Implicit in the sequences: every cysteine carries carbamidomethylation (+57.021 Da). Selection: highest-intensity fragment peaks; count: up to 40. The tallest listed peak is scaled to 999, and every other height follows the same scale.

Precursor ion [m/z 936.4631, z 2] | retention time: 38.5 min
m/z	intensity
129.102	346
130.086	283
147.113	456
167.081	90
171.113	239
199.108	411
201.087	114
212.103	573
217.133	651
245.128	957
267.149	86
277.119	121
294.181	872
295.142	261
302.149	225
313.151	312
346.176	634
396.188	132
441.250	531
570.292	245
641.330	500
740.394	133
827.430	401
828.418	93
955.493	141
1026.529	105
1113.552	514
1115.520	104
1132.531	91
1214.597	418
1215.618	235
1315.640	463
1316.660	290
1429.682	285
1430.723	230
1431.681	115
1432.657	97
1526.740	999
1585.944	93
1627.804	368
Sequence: FPTPNTTSAQSVAEFFK
Match confidence: very strong
Modifications: none
Precursor mass error: +0.8 ppm
Share of listed intensity explained: 89%
Backbone bonds with an ion: 15 of 16
From protein: Proline--tRNA ligase (proS, P56124)
Position in protein: 255-271
Species: Helicobacter pylori
Precursor neutral mass: 1870.912 Da
Matched peaks: 129.102 -> y1-H2O+; 130.086 -> y1-NH3+; 147.113 -> y1+; 171.113 -> int VA; 199.108 -> int PT; 201.087 -> int AE; 212.103 -> int PN; 217.133 -> a2+; 245.128 -> b2+; 267.149 -> int FF-CO; 277.119 -> int EF; 294.181 -> y2+; 295.142 -> int FF; 313.151 -> int TPN; 346.176 -> b3+; 441.250 -> y3+; 570.292 -> y4+; 641.330 -> y5+; 740.394 -> y6+; 827.430 -> y7+; 955.493 -> y8+; 1026.529 -> y9+; 1113.552 -> y10+; 1115.520 -> b11-NH3+; 1132.531 -> b11+; 1214.597 -> y11+; 1315.640 -> y12+; 1429.682 -> y13+; 1431.681 -> b14+; 1526.740 -> y14+; 1627.804 -> y15+

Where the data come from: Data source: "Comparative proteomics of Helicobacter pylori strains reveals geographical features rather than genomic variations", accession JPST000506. Proteins were cut into peptides with trypsin.